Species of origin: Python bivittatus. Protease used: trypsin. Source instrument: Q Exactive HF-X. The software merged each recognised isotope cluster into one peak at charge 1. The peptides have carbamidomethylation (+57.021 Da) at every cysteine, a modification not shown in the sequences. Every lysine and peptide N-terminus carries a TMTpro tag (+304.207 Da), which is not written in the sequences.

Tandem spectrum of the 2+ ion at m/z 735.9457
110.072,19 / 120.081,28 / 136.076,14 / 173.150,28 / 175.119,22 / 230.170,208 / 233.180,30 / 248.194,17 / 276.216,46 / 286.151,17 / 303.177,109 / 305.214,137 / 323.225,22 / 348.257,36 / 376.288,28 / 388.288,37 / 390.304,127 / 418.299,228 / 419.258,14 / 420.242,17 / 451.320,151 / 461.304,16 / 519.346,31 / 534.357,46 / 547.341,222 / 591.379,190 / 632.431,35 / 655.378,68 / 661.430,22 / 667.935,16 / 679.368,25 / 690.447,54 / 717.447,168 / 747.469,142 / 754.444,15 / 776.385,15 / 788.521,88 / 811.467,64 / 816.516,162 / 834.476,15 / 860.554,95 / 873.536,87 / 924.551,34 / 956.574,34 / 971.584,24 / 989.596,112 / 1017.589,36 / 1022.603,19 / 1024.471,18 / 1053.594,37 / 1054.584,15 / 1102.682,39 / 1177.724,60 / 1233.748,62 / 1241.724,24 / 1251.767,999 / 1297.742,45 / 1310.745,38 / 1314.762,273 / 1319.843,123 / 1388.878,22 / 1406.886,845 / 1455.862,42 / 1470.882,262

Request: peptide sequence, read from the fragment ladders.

For the precursor at m/z 735.9457 in charge state 2+, the neutral mass is 1469.877 Da.

y ladder as read from the C-terminus, with water plus a proton (19.018) as the base:
y1 451.320: +432.302 = K(+304.21)
y3 655.378: +204.058 = maybe G + M(+15.99); order not shown
y4 754.444: +99.066 = V
y5 811.467: +57.023 = G
y6 924.551: +113.084 = L/I
y7 1053.594: +129.043 = E
MH+ - last y ion: 417.29 = L/I with the terminal +304.21

b ladder from the N-terminus, baseline proton = 1.007:
b1 418.299: +417.292 = L/I with the terminal +304.21
b2 547.341: +129.042 = E
b4 717.447: +170.106 = maybe A + V, or G + L/I; order not shown
b5 816.516: +99.069 = V
b6 873.536: +57.020 = G
Beyond the last b ion, up to the whole peptide (MH+, less water): 579.34 = maybe K(+304.21) + M(+15.99); order not shown

b 873.536 plus y 451.320 differs from the neutral mass plus two protons by 147.04 = M(+15.99)

Spectrum assigned to IELGVGM(ox)K (calc. 1469.877 Da). Caveat: nothing in these steps tells L from I.

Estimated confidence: 99%
Explained peaks:
451.320 y1
655.378 y3
754.444 y4
811.467 y5
924.551 y6
1053.594 y7
418.299 b1
547.341 b2
717.447 b4
816.516 b5
873.536 b6
534.357 y2-CH4SO
591.379 y3-CH4SO
690.447 y4-CH4SO
747.469 y5-CH4SO
860.554 y6-CH4SO
989.596 y7-CH4SO
956.574 b7-CH4SO
390.304 a1
519.346 a2
632.431 a3
788.521 a5
1470.882 prec
305.214 cleaved tag
1054.584 y7 M+1